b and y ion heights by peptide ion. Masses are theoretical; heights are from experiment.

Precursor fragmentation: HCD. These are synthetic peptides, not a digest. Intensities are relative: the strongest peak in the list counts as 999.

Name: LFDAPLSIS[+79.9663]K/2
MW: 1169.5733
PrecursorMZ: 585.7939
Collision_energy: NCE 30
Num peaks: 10
147.113 250 y1
261.160 619 b2
314.111 80 y2
376.187 839 b3
447.224 140 b4
514.227 120 y4
724.364 869 y6
795.401 340 y7
910.428 999 y8
1057.497 220 y9

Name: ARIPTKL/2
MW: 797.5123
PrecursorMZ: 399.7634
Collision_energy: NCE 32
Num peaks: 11
132.102 210 y1
228.146 410 b2
260.197 170 y2
334.216 60 b6^2
341.230 599 b3
361.245 30 y3
438.282 40 b4
458.297 60 y4
539.330 999 b5
571.381 30 y5
667.425 350 b6

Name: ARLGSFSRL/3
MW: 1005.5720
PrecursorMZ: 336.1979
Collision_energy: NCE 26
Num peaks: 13
132.102 40 y1
228.146 150 b2
243.145 20 b5^2
261.655 50 y4^2
288.203 70 y2
341.230 50 b3
375.235 999 y3
398.251 250 b4
468.275 60 y8^2
485.283 300 b5
522.303 350 y4
609.336 80 y5
666.357 20 y6

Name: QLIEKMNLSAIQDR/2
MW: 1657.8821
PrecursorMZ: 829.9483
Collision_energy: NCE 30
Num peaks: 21
175.119 349 y1
242.150 511 b2
290.146 46 y2
355.234 279 b3
418.204 163 y3
484.277 46 b4
531.289 139 y4
588.314 302 y10^2
602.326 163 y5
652.835 186 y11^2
689.358 511 y6
709.377 279 y12^2
743.412 46 b6
765.919 139 y13^2
802.442 209 y7
916.485 697 y8
970.539 46 b8
1047.525 999 y9
1175.620 441 y10
1304.663 441 y11
1417.747 256 y12

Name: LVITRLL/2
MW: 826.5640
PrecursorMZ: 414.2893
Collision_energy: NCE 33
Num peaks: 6
213.160 120 b2
401.287 30 y3
502.335 280 y4
583.393 10 b5
615.419 999 y5
714.487 180 y6

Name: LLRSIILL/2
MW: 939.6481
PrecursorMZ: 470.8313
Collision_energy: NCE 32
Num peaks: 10
132.102 250 y1
227.175 60 b2
245.186 190 y2
383.277 40 b3
470.309 70 b4
583.393 390 b5
696.477 999 b6
714.487 20 y6
809.561 320 b7
827.571 10 y7

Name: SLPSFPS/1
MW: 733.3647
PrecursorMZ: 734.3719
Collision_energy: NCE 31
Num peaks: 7
201.123 140 b2
203.103 999 y2
298.176 110 b3
350.171 340 y3
385.208 60 b4
532.277 50 b5
534.256 460 y5

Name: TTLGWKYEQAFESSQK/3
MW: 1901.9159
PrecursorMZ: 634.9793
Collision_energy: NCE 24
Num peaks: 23
147.113 38 y1
203.103 320 b2
363.177 38 y6^2
373.208 19 b4
449.235 94 y4
554.277 57 b9^2
559.287 19 b5
578.278 132 y5
589.796 57 b10^2
663.330 38 b11^2
672.825 94 y11^2
725.346 207 y6
765.865 170 y12^2
794.376 659 y13^2
796.384 151 y7
850.446 19 b7
850.918 999 y14^2
901.441 57 y15^2
924.442 38 y8
979.488 38 b8
1107.547 19 b9
1178.584 38 b10
1216.548 38 y10

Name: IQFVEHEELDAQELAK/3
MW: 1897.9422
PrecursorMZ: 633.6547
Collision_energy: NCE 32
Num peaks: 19
147.113 333 y1
218.150 185 y2
242.150 444 b2
331.234 148 y3
460.277 111 y4
588.335 74 y5
641.817 444 y11^2
659.372 222 y6
706.339 185 y12^2
755.873 222 y13^2
774.399 222 y7
829.407 999 y14^2
887.483 148 y8
893.436 185 y15^2
1012.473 37 b8
1016.526 222 y9
1145.568 259 y10
1282.627 148 y11
1411.670 74 y12